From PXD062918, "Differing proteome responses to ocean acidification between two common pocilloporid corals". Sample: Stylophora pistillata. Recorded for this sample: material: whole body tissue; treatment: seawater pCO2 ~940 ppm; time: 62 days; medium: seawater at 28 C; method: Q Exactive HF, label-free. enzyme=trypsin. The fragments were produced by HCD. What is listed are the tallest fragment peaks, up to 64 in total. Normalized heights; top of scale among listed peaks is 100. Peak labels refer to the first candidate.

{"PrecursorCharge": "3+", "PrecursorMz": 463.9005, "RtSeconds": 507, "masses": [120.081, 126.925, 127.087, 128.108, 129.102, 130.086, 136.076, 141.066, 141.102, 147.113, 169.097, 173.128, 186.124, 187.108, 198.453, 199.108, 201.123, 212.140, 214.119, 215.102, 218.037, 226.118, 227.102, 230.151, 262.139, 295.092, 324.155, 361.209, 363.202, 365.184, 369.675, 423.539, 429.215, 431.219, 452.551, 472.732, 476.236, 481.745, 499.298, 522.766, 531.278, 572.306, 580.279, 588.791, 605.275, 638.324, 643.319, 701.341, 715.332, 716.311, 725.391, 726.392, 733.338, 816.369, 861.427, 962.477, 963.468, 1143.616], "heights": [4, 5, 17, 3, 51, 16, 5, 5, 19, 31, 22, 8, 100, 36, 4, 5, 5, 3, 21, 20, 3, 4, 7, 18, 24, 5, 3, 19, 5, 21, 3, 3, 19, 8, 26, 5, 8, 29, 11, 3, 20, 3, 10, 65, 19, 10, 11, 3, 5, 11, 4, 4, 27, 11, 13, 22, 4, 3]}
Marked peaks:
147.113: y1 +K
262.139: y2 +D
361.209: y3 +V
476.236: y4 +D
605.275: y5 +E
733.338: y6 +Q
861.427: y7 +K
431.219: y7 2+
962.477: y8 +T
481.745: y8 2+
531.278: y9 2+ +V
588.791: y10 2+ +D
638.324: y11 2+ +V
214.119: b2 +NV
129.102: y1-H2O
130.086: y1-NH3
715.332: y6-H2O
716.311: y6-NH3
472.732: y8-H2O 2+
522.766: y9-NH3 2+
580.279: y10-NH3 2+
186.124: a2
173.128: internal VT-CO
187.108: internal VD-CO
201.123: internal VT
212.140: internal TK-H2O
215.102: internal VD
230.151: internal TK
Top candidate: NVDVTKQEDVDK (99%)
PTMs: none | Chemical formula: C57H96N16O24 | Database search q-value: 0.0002 | Source protein: Enolase (ENO1, A0A2B4S5S2) | Location: 82-93 | Species: Stylophora pistillata | Observed mass: 1388.680 Da | Residues whose order the peaks leave open: none